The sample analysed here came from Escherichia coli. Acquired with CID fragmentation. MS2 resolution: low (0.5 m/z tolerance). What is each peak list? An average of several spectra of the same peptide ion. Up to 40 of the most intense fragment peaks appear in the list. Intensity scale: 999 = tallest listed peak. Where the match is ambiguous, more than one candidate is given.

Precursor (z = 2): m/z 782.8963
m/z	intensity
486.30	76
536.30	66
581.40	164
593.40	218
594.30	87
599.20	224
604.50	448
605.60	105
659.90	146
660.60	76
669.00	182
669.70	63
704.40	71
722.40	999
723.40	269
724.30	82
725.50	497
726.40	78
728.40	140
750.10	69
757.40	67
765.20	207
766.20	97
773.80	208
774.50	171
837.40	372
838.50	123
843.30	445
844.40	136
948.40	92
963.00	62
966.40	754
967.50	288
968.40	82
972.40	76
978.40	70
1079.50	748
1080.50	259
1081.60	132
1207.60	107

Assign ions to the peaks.
y4 (536.30), y5 (593.40), y6 (722.40), y7 (837.40), y8 (966.40), y9 (1079.50), y10 (1207.60), y10^2+ (604.50), y11^2+ (669.00), y12^2+ (725.50), b4 (486.30), b5 (599.20), b6 (728.40), b7 (843.30), b8 (972.40), y6-H2O (704.40), y8-H2O (948.40), y11-H2O^2+ (659.90), b5-H2O (581.40), prec-H2O^2+ (773.80), y5 M+1 (594.30), y6 M+1 (723.40), y7 M+1 (838.50), b7 M+1 (844.40), y8 M+1 (967.50), y9 M+1 (1080.50)

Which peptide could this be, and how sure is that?
DLEKLEDEGFLTR - 0.99

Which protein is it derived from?
Uncharacterized HTH-type transcriptional regulator YdjF (ydjF, P77721), residues 39 to 51.

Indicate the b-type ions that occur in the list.
b4, b5, b6, b7 and b8.